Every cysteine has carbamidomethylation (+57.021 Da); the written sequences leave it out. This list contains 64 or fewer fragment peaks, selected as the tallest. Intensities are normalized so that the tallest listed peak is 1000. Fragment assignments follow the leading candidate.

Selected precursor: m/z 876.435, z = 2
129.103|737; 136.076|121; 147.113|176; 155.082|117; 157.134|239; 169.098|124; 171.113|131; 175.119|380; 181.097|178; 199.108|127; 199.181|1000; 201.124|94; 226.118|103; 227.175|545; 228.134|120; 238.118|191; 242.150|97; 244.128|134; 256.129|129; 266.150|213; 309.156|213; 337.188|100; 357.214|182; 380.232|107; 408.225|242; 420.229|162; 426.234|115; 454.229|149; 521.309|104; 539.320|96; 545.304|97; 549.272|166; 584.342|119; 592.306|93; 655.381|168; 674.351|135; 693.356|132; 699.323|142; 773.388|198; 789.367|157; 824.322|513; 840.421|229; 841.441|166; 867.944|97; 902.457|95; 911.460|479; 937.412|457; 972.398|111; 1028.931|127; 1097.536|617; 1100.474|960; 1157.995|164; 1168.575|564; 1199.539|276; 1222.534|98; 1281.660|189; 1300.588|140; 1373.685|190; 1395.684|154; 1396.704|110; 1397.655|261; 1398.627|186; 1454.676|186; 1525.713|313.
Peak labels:
ion	m/z
y1 +K	147.113
y3 +CI	420.229
y4 +E	549.272
y6 +CD	824.322
y7 +I	937.412
y8 +Y	1100.474
y9 +V	1199.539
y10 +T	1300.588
y11 +P	1397.655
y11²⁺	699.323
y12 +G	1454.676
y13 +A	1525.713
b2 +LI	227.175
y1-H2O	129.103
a2	199.181
internal-AGP	226.118
internal-GPT-H2O	238.118
internal-IAG	242.150
internal-GPT	256.129
immonium Y	136.076
Plausible peptides:
#1 LIAGPTVYICDECIK [90%]
PTMs: only the fixed ones
Elemental formula: C77H126N18O24S2
Calculated monoisotopic mass: 1750.8634 Da
Explained intensity: 46%
Backbone bonds with an ion: 11 of 14
Protein's organism: Myxococcus xanthus
Measured neutral mass: 1750.855 Da
Order not shown by the fragments: C10-D11, C13-I14
Likely interfering peptide: KDINLAWAFTTQSTR [z=2] - y1 175.119, b2 244.128, b3 357.214, b5 584.342, y5 592.306, b6 655.381, y6 693.356, y7 840.421, y8 911.460, y9 1097.536, y10 1168.575, y11 1281.660

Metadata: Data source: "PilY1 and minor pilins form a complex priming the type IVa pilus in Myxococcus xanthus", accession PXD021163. Source species: Myxococcus xanthus DK 1622. Recorded for this sample: strain: DK1622 derivative. The protease used was trypsin. Instrument used: Q Exactive.